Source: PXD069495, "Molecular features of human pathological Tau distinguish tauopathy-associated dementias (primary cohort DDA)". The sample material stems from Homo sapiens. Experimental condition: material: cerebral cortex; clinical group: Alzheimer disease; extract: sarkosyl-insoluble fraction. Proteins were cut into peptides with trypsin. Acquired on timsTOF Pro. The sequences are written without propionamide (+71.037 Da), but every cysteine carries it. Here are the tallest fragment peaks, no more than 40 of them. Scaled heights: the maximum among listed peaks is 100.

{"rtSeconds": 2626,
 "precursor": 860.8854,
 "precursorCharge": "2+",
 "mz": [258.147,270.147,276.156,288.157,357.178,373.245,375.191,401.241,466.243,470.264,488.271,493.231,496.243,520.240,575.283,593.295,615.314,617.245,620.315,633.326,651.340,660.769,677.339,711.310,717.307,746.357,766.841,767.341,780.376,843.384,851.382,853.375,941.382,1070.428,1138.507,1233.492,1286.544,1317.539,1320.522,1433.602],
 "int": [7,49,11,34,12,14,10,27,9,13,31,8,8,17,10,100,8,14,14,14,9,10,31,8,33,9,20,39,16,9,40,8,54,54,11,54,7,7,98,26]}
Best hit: STVISYECCPGYEK (99%)
PTMs: only the fixed ones; Elemental formula: C74H113N17O26S2; Mass error: +4.6 ppm; Matched intensity: 79%; Cleavages seen: 10 of 13; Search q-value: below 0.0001; Precursor neutral mass: 1719.756 Da; Order not shown by the fragments: S1-T2, G11-Y12, E13-K14
Assigned peaks:
m/z 258.147: y2-H2O
m/z 270.147: b3-H2O
m/z 276.156: y2
m/z 288.157: b3
m/z 373.245: a4
m/z 401.241: b4
m/z 470.264: b5-H2O
m/z 488.271: b5
m/z 493.231: int. ISYE
m/z 496.243: y4
m/z 575.283: y5-H2O
m/z 593.295: y5
m/z 617.245: y9²⁺
m/z 633.326: b6-H2O
m/z 651.340: b6
m/z 660.769: y10²⁺
m/z 717.307: y11²⁺
m/z 766.841: y12²⁺
m/z 767.341: y6
m/z 780.376: b7
m/z 941.382: y7
m/z 1070.428: y8
m/z 1233.492: y9
m/z 1320.522: y10
m/z 1433.602: y11